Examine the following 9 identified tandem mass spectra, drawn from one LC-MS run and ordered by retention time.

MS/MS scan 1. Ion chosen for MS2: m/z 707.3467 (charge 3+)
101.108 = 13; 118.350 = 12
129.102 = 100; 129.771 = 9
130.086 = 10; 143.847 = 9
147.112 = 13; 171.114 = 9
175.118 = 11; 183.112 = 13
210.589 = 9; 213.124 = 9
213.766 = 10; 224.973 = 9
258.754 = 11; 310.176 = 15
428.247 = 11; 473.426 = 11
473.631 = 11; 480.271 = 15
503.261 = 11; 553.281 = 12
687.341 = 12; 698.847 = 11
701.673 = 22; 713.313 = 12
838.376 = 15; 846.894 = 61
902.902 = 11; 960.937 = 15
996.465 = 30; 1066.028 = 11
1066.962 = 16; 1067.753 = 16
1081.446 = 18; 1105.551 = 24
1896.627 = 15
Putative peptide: KAVEPAVSEKDEDQNTFGR (good, 90%)
Peak identities:
101.108 = 13 = a1; 118.350 = 12 = n/a
129.102 = 100 = n/a; 129.771 = 9 = n/a
130.086 = 10 = n/a; 143.847 = 9 = n/a
147.112 = 13 = n/a; 171.114 = 9 = n/a
175.118 = 11 = y1; 183.112 = 13 = b2-NH3
210.589 = 9 = n/a; 213.124 = 9 = n/a
213.766 = 10 = n/a; 224.973 = 9 = n/a
258.754 = 11 = n/a; 310.176 = 15 = n/a
428.247 = 11 = b4; 473.426 = 11 = n/a
473.631 = 11 = n/a; 480.271 = 15 = n/a
503.261 = 11 = n/a; 553.281 = 12 = n/a
687.341 = 12 = n/a; 698.847 = 11 = n/a
701.673 = 22 = precursor-NH3 3+; 713.313 = 12 = y12 2+
838.376 = 15 = y15-NH3 2+; 846.894 = 61 = y15 2+
902.902 = 11 = y16-NH3 2+; 960.937 = 15 = y17 2+
996.465 = 30 = y18 2+; 1066.028 = 11 = n/a
1066.962 = 16 = n/a; 1067.753 = 16 = n/a
1081.446 = 18 = y9; 1105.551 = 24 = n/a
1896.627 = 15 = n/a

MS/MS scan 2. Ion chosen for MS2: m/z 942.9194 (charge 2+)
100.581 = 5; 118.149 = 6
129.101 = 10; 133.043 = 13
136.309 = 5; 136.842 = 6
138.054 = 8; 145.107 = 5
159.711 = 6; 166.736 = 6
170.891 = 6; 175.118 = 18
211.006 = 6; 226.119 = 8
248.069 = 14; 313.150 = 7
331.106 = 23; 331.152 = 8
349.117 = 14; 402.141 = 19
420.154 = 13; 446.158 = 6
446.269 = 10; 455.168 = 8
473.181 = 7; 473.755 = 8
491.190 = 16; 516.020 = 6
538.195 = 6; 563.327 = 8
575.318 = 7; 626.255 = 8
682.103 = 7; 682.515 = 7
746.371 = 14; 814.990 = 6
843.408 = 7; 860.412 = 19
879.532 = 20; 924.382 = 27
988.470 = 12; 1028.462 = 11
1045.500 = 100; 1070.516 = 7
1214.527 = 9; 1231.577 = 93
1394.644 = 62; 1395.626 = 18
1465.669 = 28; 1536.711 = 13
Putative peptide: C(+57.02)STAAYWGQNGNEGTLR (firm, 99%)
Peak identities:
100.581 = 5 = n/a; 118.149 = 6 = n/a
129.101 = 10 = n/a; 133.043 = 13 = a1
136.309 = 5 = n/a; 136.842 = 6 = n/a
138.054 = 8 = n/a; 145.107 = 5 = n/a
159.711 = 6 = n/a; 166.736 = 6 = n/a
170.891 = 6 = n/a; 175.118 = 18 = y1
211.006 = 6 = n/a; 226.119 = 8 = n/a
248.069 = 14 = b2; 313.150 = 7 = n/a
331.106 = 23 = b3-H2O; 331.152 = 8 = n/a
349.117 = 14 = b3; 402.141 = 19 = b4-H2O
420.154 = 13 = b4; 446.158 = 6 = n/a
446.269 = 10 = y4; 455.168 = 8 = n/a
473.181 = 7 = b5-H2O; 473.755 = 8 = n/a
491.190 = 16 = b5; 516.020 = 6 = n/a
538.195 = 6 = n/a; 563.327 = 8 = n/a
575.318 = 7 = y5; 626.255 = 8 = n/a
682.103 = 7 = n/a; 682.515 = 7 = n/a
746.371 = 14 = y7; 814.990 = 6 = n/a
843.408 = 7 = n/a; 860.412 = 19 = y8
879.532 = 20 = n/a; 924.382 = 27 = n/a
988.470 = 12 = y9; 1028.462 = 11 = y10-NH3
1045.500 = 100 = y10; 1070.516 = 7 = n/a
1214.527 = 9 = n/a; 1231.577 = 93 = y11
1394.644 = 62 = y12; 1395.626 = 18 = n/a
1465.669 = 28 = y13; 1536.711 = 13 = y14

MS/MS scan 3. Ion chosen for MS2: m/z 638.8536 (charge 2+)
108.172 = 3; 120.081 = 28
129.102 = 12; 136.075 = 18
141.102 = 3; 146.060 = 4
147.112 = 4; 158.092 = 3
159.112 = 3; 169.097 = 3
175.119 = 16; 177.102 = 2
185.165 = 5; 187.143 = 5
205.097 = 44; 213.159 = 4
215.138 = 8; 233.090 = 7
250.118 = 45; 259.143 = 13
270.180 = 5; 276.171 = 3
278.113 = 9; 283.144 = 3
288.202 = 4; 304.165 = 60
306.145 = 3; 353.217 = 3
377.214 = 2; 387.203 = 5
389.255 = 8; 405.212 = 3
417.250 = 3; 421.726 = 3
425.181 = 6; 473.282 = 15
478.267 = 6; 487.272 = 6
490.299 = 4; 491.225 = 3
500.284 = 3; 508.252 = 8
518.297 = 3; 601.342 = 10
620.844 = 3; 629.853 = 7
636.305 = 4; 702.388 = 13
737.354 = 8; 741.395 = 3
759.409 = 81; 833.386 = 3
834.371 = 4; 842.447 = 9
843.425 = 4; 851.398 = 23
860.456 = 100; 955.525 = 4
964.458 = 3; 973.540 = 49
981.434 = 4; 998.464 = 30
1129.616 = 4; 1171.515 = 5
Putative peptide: FGVLTGTQGQIR (firm, 99%)
Peak identities:
108.172 = 3 = n/a; 120.081 = 28 = imm F
129.102 = 12 = n/a; 136.075 = 18 = n/a
141.102 = 3 = n/a; 146.060 = 4 = n/a
147.112 = 4 = n/a; 158.092 = 3 = y1-NH3
159.112 = 3 = n/a; 169.097 = 3 = n/a
175.119 = 16 = y1; 177.102 = 2 = a2
185.165 = 5 = internal VL-CO; 187.143 = 5 = internal LT-CO
205.097 = 44 = b2; 213.159 = 4 = internal VL
215.138 = 8 = internal LT; 233.090 = 7 = n/a
250.118 = 45 = n/a; 259.143 = 13 = n/a
270.180 = 5 = internal GVL; 276.171 = 3 = a3
278.113 = 9 = n/a; 283.144 = 3 = n/a
288.202 = 4 = y2; 304.165 = 60 = b3
306.145 = 3 = n/a; 353.217 = 3 = n/a
377.214 = 2 = n/a; 387.203 = 5 = n/a
389.255 = 8 = a4; 405.212 = 3 = n/a
417.250 = 3 = b4; 421.726 = 3 = y8-H2O 2+
425.181 = 6 = n/a; 473.282 = 15 = y4
478.267 = 6 = y9-H2O 2+; 487.272 = 6 = y9 2+
490.299 = 4 = a5; 491.225 = 3 = n/a
500.284 = 3 = b5-H2O; 508.252 = 8 = n/a
518.297 = 3 = b5; 601.342 = 10 = y5
620.844 = 3 = n/a; 629.853 = 7 = precursor-H2O 2+
636.305 = 4 = n/a; 702.388 = 13 = y6
737.354 = 8 = n/a; 741.395 = 3 = y7-H2O
759.409 = 81 = y7; 833.386 = 3 = n/a
834.371 = 4 = n/a; 842.447 = 9 = y8-H2O
843.425 = 4 = b9-H2O; 851.398 = 23 = n/a
860.456 = 100 = y8; 955.525 = 4 = y9-H2O
964.458 = 3 = n/a; 973.540 = 49 = y9
981.434 = 4 = n/a; 998.464 = 30 = n/a
1129.616 = 4 = n/a; 1171.515 = 5 = n/a
Likely also present: NYFNTQGFER (2+, m/z 638.29): b2 278.113, b3 425.181, y4 508.252, y5 636.305, y6 737.354, y7 851.398, y8 998.464

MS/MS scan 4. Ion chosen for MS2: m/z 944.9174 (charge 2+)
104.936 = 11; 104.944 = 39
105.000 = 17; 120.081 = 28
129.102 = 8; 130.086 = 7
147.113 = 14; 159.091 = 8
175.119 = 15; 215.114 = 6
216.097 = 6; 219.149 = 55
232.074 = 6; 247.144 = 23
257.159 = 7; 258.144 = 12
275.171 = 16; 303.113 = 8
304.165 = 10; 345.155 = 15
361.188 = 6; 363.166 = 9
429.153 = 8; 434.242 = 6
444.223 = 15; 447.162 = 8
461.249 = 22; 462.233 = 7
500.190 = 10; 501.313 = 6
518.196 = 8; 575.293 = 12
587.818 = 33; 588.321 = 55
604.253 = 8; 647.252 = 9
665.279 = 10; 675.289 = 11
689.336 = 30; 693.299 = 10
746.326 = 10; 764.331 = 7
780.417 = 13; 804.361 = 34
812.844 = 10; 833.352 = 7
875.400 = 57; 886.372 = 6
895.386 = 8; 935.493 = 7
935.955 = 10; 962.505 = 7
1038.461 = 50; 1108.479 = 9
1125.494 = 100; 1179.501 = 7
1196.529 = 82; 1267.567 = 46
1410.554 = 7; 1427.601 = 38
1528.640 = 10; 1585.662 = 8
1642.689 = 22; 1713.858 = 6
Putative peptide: VFGGTC(+57.02)AASYADNNWQK (firm, 99%)
Peak identities:
104.936 = 11 = n/a; 104.944 = 39 = n/a
105.000 = 17 = n/a; 120.081 = 28 = imm F
129.102 = 8 = y1-H2O; 130.086 = 7 = y1-NH3
147.113 = 14 = y1; 159.091 = 8 = imm W
175.119 = 15 = n/a; 215.114 = 6 = n/a
216.097 = 6 = internal GGT; 219.149 = 55 = a2
232.074 = 6 = internal C(+57.02)A; 247.144 = 23 = b2
257.159 = 7 = y2-H2O; 258.144 = 12 = y2-NH3
275.171 = 16 = y2; 303.113 = 8 = internal C(+57.02)AA
304.165 = 10 = b3; 345.155 = 15 = n/a
361.188 = 6 = b4; 363.166 = 9 = internal FGGT
429.153 = 8 = n/a; 434.242 = 6 = a5
444.223 = 15 = b5-H2O; 447.162 = 8 = n/a
461.249 = 22 = y3; 462.233 = 7 = b5
500.190 = 10 = n/a; 501.313 = 6 = n/a
518.196 = 8 = n/a; 575.293 = 12 = y4
587.818 = 33 = n/a; 588.321 = 55 = n/a
604.253 = 8 = b6-H2O; 647.252 = 9 = n/a
665.279 = 10 = n/a; 675.289 = 11 = b7-H2O
689.336 = 30 = y5; 693.299 = 10 = b7
746.326 = 10 = b8-H2O; 764.331 = 7 = b8
780.417 = 13 = n/a; 804.361 = 34 = y6
812.844 = 10 = y15-H2O 2+; 833.352 = 7 = b9-H2O
875.400 = 57 = y7; 886.372 = 6 = y16-H2O 2+
895.386 = 8 = y16 2+; 935.493 = 7 = n/a
935.955 = 10 = n/a; 962.505 = 7 = n/a
1038.461 = 50 = y8; 1108.479 = 9 = n/a
1125.494 = 100 = y9; 1179.501 = 7 = y10-NH3
1196.529 = 82 = y10; 1267.567 = 46 = y11
1410.554 = 7 = n/a; 1427.601 = 38 = y12
1528.640 = 10 = y13; 1585.662 = 8 = y14
1642.689 = 22 = y15; 1713.858 = 6 = n/a

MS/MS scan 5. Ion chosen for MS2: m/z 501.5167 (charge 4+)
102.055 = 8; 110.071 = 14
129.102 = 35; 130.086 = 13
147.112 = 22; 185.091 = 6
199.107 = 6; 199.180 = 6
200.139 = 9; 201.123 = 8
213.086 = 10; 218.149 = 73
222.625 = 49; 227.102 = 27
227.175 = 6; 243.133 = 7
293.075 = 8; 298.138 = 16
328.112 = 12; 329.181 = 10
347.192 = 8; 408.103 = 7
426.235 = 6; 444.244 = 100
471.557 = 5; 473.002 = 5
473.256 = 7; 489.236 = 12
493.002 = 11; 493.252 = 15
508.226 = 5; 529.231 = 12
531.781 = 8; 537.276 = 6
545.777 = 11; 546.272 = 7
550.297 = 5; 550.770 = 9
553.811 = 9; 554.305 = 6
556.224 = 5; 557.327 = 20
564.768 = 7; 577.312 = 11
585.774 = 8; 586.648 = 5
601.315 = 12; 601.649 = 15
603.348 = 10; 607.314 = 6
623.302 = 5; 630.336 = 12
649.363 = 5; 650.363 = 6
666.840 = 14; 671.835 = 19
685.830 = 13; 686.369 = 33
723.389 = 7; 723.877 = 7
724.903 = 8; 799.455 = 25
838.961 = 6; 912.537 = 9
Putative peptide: NPDDLDKVGHLLELPEAK (firm, 99%)
Peak identities:
102.055 = 8 = imm E; 110.071 = 14 = imm H
129.102 = 35 = y1-H2O; 130.086 = 13 = y1-NH3
147.112 = 22 = y1; 185.091 = 6 = internal PD-CO
199.107 = 6 = internal PE-CO; 199.180 = 6 = internal LL-CO
200.139 = 9 = y2-H2O; 201.123 = 8 = y2-NH3
213.086 = 10 = internal PD; 218.149 = 73 = y2
222.625 = 49 = y4 2+; 227.102 = 27 = internal PE
227.175 = 6 = internal LL; 243.133 = 7 = internal LE
293.075 = 8 = n/a; 298.138 = 16 = internal PEA
328.112 = 12 = internal PDD; 329.181 = 10 = y3-H2O
347.192 = 8 = y3; 408.103 = 7 = n/a
426.235 = 6 = y4-H2O; 444.244 = 100 = y4
471.557 = 5 = n/a; 473.002 = 5 = y17 4+
473.256 = 7 = y17 4+ M+1; 489.236 = 12 = n/a
493.002 = 11 = n/a; 493.252 = 15 = n/a
508.226 = 5 = n/a; 529.231 = 12 = n/a
531.781 = 8 = n/a; 537.276 = 6 = n/a
545.777 = 11 = n/a; 546.272 = 7 = n/a
550.297 = 5 = n/a; 550.770 = 9 = n/a
553.811 = 9 = y10 2+; 554.305 = 6 = n/a
556.224 = 5 = internal PDDLD; 557.327 = 20 = y5
564.768 = 7 = n/a; 577.312 = 11 = n/a
585.774 = 8 = n/a; 586.648 = 5 = n/a
601.315 = 12 = n/a; 601.649 = 15 = n/a
603.348 = 10 = y11 2+; 607.314 = 6 = n/a
623.302 = 5 = n/a; 630.336 = 12 = y17 3+
649.363 = 5 = n/a; 650.363 = 6 = n/a
666.840 = 14 = n/a; 671.835 = 19 = n/a
685.830 = 13 = n/a; 686.369 = 33 = y6
723.389 = 7 = n/a; 723.877 = 7 = n/a
724.903 = 8 = y13 2+; 799.455 = 25 = y7
838.961 = 6 = y15 2+; 912.537 = 9 = y8

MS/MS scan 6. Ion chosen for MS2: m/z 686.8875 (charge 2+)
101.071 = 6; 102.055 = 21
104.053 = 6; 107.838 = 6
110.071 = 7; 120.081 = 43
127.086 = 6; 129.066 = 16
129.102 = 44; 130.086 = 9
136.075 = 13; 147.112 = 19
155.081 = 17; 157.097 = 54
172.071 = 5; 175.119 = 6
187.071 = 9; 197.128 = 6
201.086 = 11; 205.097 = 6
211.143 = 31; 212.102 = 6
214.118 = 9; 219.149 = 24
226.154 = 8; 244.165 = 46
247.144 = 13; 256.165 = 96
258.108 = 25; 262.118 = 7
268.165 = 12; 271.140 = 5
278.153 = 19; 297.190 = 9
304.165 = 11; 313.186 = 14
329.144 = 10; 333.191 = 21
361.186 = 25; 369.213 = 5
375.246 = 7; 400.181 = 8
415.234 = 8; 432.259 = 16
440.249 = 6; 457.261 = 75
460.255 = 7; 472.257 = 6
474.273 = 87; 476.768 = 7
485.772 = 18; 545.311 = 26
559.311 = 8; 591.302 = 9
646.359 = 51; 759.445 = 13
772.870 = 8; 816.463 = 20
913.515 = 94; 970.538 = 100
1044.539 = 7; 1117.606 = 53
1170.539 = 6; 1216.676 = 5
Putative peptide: GVVFGPGLTAPVMK (firm, 99%)
Peak identities:
101.071 = 6 = n/a; 102.055 = 21 = n/a
104.053 = 6 = imm M; 107.838 = 6 = n/a
110.071 = 7 = n/a; 120.081 = 43 = imm F
127.086 = 6 = internal GP-CO; 129.066 = 16 = n/a
129.102 = 44 = a2; 130.086 = 9 = y1-NH3
136.075 = 13 = n/a; 147.112 = 19 = y1
155.081 = 17 = internal GP; 157.097 = 54 = b2
172.071 = 5 = n/a; 175.119 = 6 = n/a
187.071 = 9 = n/a; 197.128 = 6 = internal PV
201.086 = 11 = n/a; 205.097 = 6 = internal FG
211.143 = 31 = n/a; 212.102 = 6 = internal GPG
214.118 = 9 = n/a; 219.149 = 24 = internal VF-CO
226.154 = 8 = n/a; 244.165 = 46 = n/a
247.144 = 13 = internal VF; 256.165 = 96 = b3
258.108 = 25 = n/a; 262.118 = 7 = n/a
268.165 = 12 = internal PGL; 271.140 = 5 = n/a
278.153 = 19 = y2; 297.190 = 9 = n/a
304.165 = 11 = internal VFG; 313.186 = 14 = n/a
329.144 = 10 = n/a; 333.191 = 21 = n/a
361.186 = 25 = n/a; 369.213 = 5 = internal PGLT
375.246 = 7 = n/a; 400.181 = 8 = n/a
415.234 = 8 = n/a; 432.259 = 16 = a5
440.249 = 6 = internal PGLTA; 457.261 = 75 = y9 2+
460.255 = 7 = b5; 472.257 = 6 = n/a
474.273 = 87 = y4; 476.768 = 7 = y10-H2O 2+
485.772 = 18 = y10 2+; 545.311 = 26 = y5
559.311 = 8 = y11 2+; 591.302 = 9 = n/a
646.359 = 51 = y6; 759.445 = 13 = y7
772.870 = 8 = n/a; 816.463 = 20 = y8
913.515 = 94 = y9; 970.538 = 100 = y10
1044.539 = 7 = n/a; 1117.606 = 53 = y11
1170.539 = 6 = n/a; 1216.676 = 5 = y12

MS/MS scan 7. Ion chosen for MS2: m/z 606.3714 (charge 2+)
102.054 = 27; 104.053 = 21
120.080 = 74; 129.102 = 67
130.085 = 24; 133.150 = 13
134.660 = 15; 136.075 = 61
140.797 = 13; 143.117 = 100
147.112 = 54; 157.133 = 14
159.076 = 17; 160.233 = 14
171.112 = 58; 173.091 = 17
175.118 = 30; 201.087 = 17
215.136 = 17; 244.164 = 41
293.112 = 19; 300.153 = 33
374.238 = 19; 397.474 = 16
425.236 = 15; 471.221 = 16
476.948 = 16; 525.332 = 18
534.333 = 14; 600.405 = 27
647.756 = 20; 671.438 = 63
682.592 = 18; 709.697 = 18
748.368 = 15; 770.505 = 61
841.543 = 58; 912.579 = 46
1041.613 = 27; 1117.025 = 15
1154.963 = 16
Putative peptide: GLEAAVALLAGVK (firm, 99%)
Peak identities:
102.054 = 27 = imm E; 104.053 = 21 = n/a
120.080 = 74 = n/a; 129.102 = 67 = y1-H2O
130.085 = 24 = y1-NH3; 133.150 = 13 = n/a
134.660 = 15 = n/a; 136.075 = 61 = n/a
140.797 = 13 = n/a; 143.117 = 100 = a2
147.112 = 54 = y1; 157.133 = 14 = n/a
159.076 = 17 = n/a; 160.233 = 14 = n/a
171.112 = 58 = b2; 173.091 = 17 = internal EA-CO
175.118 = 30 = n/a; 201.087 = 17 = internal EA
215.136 = 17 = n/a; 244.164 = 41 = n/a
293.112 = 19 = n/a; 300.153 = 33 = b3
374.238 = 19 = y4; 397.474 = 16 = n/a
425.236 = 15 = n/a; 471.221 = 16 = n/a
476.948 = 16 = n/a; 525.332 = 18 = n/a
534.333 = 14 = n/a; 600.405 = 27 = y6
647.756 = 20 = n/a; 671.438 = 63 = y7
682.592 = 18 = n/a; 709.697 = 18 = n/a
748.368 = 15 = n/a; 770.505 = 61 = y8
841.543 = 58 = y9; 912.579 = 46 = y10
1041.613 = 27 = y11; 1117.025 = 15 = n/a
1154.963 = 16 = n/a

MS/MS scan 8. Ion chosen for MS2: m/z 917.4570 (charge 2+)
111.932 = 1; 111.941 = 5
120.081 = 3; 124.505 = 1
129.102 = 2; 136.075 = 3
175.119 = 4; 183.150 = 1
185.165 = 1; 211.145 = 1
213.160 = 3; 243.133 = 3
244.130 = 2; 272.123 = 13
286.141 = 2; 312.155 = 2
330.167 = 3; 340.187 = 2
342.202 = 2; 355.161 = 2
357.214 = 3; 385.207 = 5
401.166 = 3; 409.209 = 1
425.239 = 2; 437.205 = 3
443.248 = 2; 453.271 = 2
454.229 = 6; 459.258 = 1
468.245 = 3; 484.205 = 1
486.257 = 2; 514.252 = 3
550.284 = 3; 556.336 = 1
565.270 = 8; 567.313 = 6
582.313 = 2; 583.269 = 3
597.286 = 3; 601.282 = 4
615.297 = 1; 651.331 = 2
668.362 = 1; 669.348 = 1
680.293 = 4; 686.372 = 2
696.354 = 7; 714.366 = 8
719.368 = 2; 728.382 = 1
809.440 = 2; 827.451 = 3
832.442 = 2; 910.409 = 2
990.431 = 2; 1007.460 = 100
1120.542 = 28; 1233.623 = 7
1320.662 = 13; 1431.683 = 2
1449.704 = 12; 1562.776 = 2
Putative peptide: GDVIESLLPMVDNFER (firm, 99%)
Peak identities:
111.932 = 1 = n/a; 111.941 = 5 = n/a
120.081 = 3 = imm F; 124.505 = 1 = n/a
129.102 = 2 = n/a; 136.075 = 3 = n/a
175.119 = 4 = y1; 183.150 = 1 = internal LP-CO
185.165 = 1 = internal VI-CO; 211.145 = 1 = internal LP
213.160 = 3 = internal VI; 243.133 = 3 = internal IE
244.130 = 2 = a3; 272.123 = 13 = b3
286.141 = 2 = n/a; 312.155 = 2 = internal IES-H2O
330.167 = 3 = internal IES; 340.187 = 2 = n/a
342.202 = 2 = internal VIE; 355.161 = 2 = n/a
357.214 = 3 = a4; 385.207 = 5 = b4
401.166 = 3 = n/a; 409.209 = 1 = n/a
425.239 = 2 = n/a; 437.205 = 3 = n/a
443.248 = 2 = internal IESL; 453.271 = 2 = n/a
454.229 = 6 = n/a; 459.258 = 1 = n/a
468.245 = 3 = n/a; 484.205 = 1 = n/a
486.257 = 2 = a5; 514.252 = 3 = b5
550.284 = 3 = n/a; 556.336 = 1 = n/a
565.270 = 8 = y4; 567.313 = 6 = n/a
582.313 = 2 = n/a; 583.269 = 3 = b6-H2O
597.286 = 3 = n/a; 601.282 = 4 = b6
615.297 = 1 = n/a; 651.331 = 2 = n/a
668.362 = 1 = n/a; 669.348 = 1 = n/a
680.293 = 4 = y5; 686.372 = 2 = a7
696.354 = 7 = b7-H2O; 714.366 = 8 = b7
719.368 = 2 = n/a; 728.382 = 1 = n/a
809.440 = 2 = b8-H2O; 827.451 = 3 = b8
832.442 = 2 = n/a; 910.409 = 2 = y7
990.431 = 2 = y8-NH3; 1007.460 = 100 = y8
1120.542 = 28 = y9; 1233.623 = 7 = y10
1320.662 = 13 = y11; 1431.683 = 2 = y12-H2O
1449.704 = 12 = y12; 1562.776 = 2 = y13

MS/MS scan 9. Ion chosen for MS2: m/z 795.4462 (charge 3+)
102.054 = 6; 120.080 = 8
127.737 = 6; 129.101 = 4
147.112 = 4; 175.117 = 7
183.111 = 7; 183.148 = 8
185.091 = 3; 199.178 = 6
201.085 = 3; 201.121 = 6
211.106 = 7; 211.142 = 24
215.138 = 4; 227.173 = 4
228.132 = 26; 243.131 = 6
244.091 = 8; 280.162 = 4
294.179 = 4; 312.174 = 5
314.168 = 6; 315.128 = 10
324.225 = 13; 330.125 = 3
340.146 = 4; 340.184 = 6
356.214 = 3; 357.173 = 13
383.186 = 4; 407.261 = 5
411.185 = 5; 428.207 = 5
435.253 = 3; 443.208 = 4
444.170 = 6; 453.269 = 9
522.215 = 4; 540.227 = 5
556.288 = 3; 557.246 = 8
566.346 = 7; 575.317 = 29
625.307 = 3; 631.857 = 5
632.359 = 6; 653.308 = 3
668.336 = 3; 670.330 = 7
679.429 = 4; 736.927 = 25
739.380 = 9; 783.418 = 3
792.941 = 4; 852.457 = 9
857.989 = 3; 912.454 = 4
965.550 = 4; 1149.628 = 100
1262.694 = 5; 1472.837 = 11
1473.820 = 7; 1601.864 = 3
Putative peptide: LNEAELIEPLIPSILANLEHR (firm, 99%)
Peak identities:
102.054 = 6 = imm E; 120.080 = 8 = n/a
127.737 = 6 = n/a; 129.101 = 4 = n/a
147.112 = 4 = n/a; 175.117 = 7 = y1
183.111 = 7 = internal SI-H2O; 183.148 = 8 = internal PL-CO
185.091 = 3 = internal PS; 199.178 = 6 = internal LI-CO
201.085 = 3 = internal EA; 201.121 = 6 = internal SI
211.106 = 7 = b2-NH3; 211.142 = 24 = internal PL
215.138 = 4 = internal EL-CO; 227.173 = 4 = internal LI
228.132 = 26 = b2; 243.131 = 6 = internal EL
244.091 = 8 = internal NE; 280.162 = 4 = n/a
294.179 = 4 = n/a; 312.174 = 5 = y2
314.168 = 6 = internal AEL; 315.128 = 10 = internal NEA
324.225 = 13 = internal PLI; 330.125 = 3 = internal EAE
340.146 = 4 = b3-NH3; 340.184 = 6 = internal IEP
356.214 = 3 = internal ELI; 357.173 = 13 = b3
383.186 = 4 = n/a; 407.261 = 5 = n/a
411.185 = 5 = b4-NH3; 428.207 = 5 = b4
435.253 = 3 = n/a; 443.208 = 4 = internal EAEL
444.170 = 6 = internal NEAE; 453.269 = 9 = internal LIEP
522.215 = 4 = n/a; 540.227 = 5 = b5-NH3
556.288 = 3 = n/a; 557.246 = 8 = b5
566.346 = 7 = n/a; 575.317 = 29 = y10 2+
625.307 = 3 = n/a; 631.857 = 5 = y11 2+
632.359 = 6 = y11 2+ M+1; 653.308 = 3 = b6-NH3
668.336 = 3 = y5; 670.330 = 7 = b6
679.429 = 4 = n/a; 736.927 = 25 = y13 2+
739.380 = 9 = y6; 783.418 = 3 = b7
792.941 = 4 = y14-NH3 2+; 852.457 = 9 = y7
857.989 = 3 = y15 2+; 912.454 = 4 = b8
965.550 = 4 = y8; 1149.628 = 100 = y10
1262.694 = 5 = y11; 1472.837 = 11 = y13
1473.820 = 7 = n/a; 1601.864 = 3 = y14

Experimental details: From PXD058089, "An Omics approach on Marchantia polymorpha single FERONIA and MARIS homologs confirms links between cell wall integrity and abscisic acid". The origin of the sample is Marchantia polymorpha. Conditions of this sample: run type: fraction series; material: thallus with rhizoids; pooled conditions: Tak-1, Tak-2, Mpfer-1, Mpmri-1; extract: strong cation exchange fractionation; fraction: SCX fraction 8. The peptides result from digestion with trypsin. These are HCD spectra acquired on Q Exactive Plus.